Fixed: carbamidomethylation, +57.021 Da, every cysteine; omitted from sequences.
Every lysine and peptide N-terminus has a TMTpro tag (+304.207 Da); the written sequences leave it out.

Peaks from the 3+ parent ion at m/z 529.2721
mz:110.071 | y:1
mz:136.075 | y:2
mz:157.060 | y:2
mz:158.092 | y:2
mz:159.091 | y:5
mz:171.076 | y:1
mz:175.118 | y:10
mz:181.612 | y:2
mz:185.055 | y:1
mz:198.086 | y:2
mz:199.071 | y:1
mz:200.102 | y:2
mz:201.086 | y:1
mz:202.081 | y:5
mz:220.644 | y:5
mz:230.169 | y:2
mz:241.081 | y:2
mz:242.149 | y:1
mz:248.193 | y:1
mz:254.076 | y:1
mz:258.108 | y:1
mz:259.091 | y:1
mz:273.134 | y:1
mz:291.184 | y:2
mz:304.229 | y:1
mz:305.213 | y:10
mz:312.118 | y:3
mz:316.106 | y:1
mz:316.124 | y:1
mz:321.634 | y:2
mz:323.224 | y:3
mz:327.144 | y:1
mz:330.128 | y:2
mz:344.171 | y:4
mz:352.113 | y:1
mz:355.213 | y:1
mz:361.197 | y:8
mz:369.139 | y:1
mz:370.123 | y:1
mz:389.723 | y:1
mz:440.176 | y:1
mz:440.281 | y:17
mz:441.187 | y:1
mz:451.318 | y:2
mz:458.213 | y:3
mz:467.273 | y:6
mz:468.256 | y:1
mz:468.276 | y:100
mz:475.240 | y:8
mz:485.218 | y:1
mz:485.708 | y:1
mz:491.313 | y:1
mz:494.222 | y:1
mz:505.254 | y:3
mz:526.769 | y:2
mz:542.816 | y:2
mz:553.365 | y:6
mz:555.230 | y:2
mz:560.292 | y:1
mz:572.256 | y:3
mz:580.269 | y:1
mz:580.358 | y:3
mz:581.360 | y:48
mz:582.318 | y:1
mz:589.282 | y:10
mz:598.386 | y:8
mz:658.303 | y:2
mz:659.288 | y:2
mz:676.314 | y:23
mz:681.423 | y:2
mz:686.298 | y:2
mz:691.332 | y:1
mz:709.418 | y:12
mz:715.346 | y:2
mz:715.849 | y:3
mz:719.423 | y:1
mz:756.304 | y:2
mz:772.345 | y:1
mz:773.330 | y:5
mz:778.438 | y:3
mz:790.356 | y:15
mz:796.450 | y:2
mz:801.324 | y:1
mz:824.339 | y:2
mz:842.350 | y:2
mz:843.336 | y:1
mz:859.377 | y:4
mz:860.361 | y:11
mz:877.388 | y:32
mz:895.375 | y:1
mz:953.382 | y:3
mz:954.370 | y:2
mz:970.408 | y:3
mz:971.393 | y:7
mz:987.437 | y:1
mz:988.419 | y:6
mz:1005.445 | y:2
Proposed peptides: {"YLQSNSNNWR": "99%"}
Modifications: only the fixed ones; Elemental formula: C63[13C]7H105N19[15N]2O21; Theoretical neutral mass: 1584.7969 Da; From protein: E3 ubiquitin-protein ligase HUWE1 (HUWE1, Q7Z6Z7); Location: 1609-1618; Protein's organism: Homo sapiens
Identified fragments: 136.075 (immonium Y), 158.092 (y1-NH3), 159.091 (immonium W), 175.118 (y1), 202.081 (int. SN), 242.149 (int. LQ), 305.213 (whole tag), 316.124 (int. NSN), 344.171 (y2-NH3), 361.197 (y2), 440.281 (a1), 458.213 (y3-NH3), 468.276 (b1), 475.240 (y3), 494.222 (y8-H2O 2+), 553.365 (a2), 572.256 (y4-NH3), 581.360 (b2), 589.282 (y4), 658.303 (y5-H2O), 659.288 (y5-NH3), 676.314 (y5), 681.423 (a3), 709.418 (b3), 772.345 (y6-H2O), 773.330 (y6-NH3), 778.438 (b4-H2O), 790.356 (y6), 796.450 (b4), 859.377 (y7-H2O), 860.361 (y7-NH3), 877.388 (y7), 987.437 (y8-H2O), 988.419 (y8-NH3), 1005.445 (y8)

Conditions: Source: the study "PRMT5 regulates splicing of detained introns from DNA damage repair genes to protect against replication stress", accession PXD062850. This one is from Homo sapiens. The study asks why Merkel cell carcinoma cells are sensitive to PRMT5 inhibition. Cells were treated with a PRMT5 inhibitor for 4, 8 or 12 days and profiled by multiplexed TMT proteomics, alongside CRISPR screening and transcriptome analysis of detained intron splicing. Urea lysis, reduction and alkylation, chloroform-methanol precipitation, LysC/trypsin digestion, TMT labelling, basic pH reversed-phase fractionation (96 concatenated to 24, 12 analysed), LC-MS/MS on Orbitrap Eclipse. Conditions of this sample: material: Merkel cell carcinoma cells. Digestion: trypsin. The instrument was Orbitrap Eclipse, and the fragmentation method was HCD.